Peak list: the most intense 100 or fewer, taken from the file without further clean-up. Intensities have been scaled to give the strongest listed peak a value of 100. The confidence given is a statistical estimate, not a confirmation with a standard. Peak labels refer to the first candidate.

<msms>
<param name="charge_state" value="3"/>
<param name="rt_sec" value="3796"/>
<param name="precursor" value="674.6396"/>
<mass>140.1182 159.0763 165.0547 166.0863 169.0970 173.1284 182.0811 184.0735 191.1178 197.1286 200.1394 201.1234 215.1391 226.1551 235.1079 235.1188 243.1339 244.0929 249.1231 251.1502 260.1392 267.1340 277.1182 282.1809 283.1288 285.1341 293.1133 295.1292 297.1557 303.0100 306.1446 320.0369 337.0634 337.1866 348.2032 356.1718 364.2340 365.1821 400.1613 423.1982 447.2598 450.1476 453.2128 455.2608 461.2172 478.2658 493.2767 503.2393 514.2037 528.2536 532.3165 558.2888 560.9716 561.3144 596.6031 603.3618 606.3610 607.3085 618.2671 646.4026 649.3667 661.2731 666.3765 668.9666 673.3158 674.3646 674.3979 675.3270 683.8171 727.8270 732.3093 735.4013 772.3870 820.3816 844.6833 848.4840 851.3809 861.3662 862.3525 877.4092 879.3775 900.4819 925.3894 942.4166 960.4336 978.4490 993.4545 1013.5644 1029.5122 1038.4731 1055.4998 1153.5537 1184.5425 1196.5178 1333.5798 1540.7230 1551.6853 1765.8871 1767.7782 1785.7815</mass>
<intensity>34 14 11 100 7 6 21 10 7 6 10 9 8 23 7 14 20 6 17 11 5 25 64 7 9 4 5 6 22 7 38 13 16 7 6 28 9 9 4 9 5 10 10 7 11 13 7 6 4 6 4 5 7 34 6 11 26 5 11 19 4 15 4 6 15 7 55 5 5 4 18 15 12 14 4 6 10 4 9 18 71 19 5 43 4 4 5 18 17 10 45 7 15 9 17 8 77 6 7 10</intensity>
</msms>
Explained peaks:
166.09 → y1 +F
267.13 → y2 +T
356.17 → b3 +FAH
503.24 → b4 +F
618.27 → b5 +D
732.31 → b6 +N
879.38 → b7 +F
1551.69 → b14
249.12 → y2-H2O
306.14 → y3-H2O
453.21 → y4-H2O
1785.78 → y16-H2O
861.37 → b7-H2O
862.35 → b7-NH3
191.12 → a2
851.38 → a7
668.97 → prec-NH3+++
400.16 → int(HFD)
514.20 → int(HFDN)
558.29 → int(PKSSSA)
Proposed peptide: FAHFDNFPKSSSADFGTF
Conf.: 0.90
Alternative assignments: none
Backbone bonds with an ion: 8 of 17
From protein: Arf-GAP domain and FG repeat-containing protein 1 (AGFG1, P52594)

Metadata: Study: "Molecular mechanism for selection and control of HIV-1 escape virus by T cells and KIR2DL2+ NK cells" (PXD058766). The study's record names Homo sapiens and Human immunodeficiency virus 1. Recorded for this sample: strain: CD4.221-C*12:02; material: B lymphoblastoid cells; treatment: HIV-1 NL4-3 PolV472A infection; genotype: virus Pol V472A mutant; time: 3 days post infection; extract: HLA class I peptides (W6/32 immunoprecipitation); fraction: even fraction pool. No protease step here; the peptides were measured undigested. Instrument for these spectra: Q Exactive HF.